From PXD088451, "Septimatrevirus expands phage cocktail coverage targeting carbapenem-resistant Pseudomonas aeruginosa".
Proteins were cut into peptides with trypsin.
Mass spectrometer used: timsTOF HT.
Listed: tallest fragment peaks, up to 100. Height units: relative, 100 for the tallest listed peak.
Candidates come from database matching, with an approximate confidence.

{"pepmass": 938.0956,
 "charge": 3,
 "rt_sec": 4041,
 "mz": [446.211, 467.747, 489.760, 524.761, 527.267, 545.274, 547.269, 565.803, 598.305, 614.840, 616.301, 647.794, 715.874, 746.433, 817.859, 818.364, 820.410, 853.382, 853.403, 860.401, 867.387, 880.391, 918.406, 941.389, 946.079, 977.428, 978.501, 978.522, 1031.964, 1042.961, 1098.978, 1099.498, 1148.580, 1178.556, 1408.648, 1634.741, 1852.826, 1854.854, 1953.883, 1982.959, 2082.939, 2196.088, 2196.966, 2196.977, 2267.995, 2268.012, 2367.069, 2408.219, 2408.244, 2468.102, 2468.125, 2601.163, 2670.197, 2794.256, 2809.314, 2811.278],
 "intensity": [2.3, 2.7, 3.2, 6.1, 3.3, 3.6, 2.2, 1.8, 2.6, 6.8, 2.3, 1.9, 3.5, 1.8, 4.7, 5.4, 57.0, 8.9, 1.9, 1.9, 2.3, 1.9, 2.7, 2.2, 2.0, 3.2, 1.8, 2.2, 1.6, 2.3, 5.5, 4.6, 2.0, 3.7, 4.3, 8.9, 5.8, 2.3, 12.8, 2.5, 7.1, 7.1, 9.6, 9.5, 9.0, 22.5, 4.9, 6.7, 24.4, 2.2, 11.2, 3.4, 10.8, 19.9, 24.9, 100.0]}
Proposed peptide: AAAMTVANETFAPEGGDMDIRPYDGGR (prob. 98%)
Modifications: none
Molecular formula: C118H182N34O42S2
Precursor error: +2.0 ppm
Explained intensity: 42%
Cleavages seen: 14 of 26
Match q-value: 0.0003
Protein match: Internal (Core) protein (A0A6M4B765)
Location: 613-639
Observed mass: 2811.265 Da
Stretches of unproven order: A3-M4, P13-E14, D17-M18, D19-I20, R21-R27
Peak labels:
820.410  y7
1953.883  y18
2468.125  y23
2670.197  y25
2196.966  y20
2267.995  y21
853.382  y16 2+
1634.741  y15
2082.939  y19
524.761  y9 2+
1852.826  y17
1098.978  y20 2+
818.364  y15 2+ 13C
2367.069  y22
817.859  y15 2+
1408.648  y13
1178.556  b12
545.274  b6
527.267  b6-H2O
977.428  y18 2+
918.406  y17-NH3 2+
598.305  b7-H2O
446.211  b5
616.301  b7
647.794  y11 2+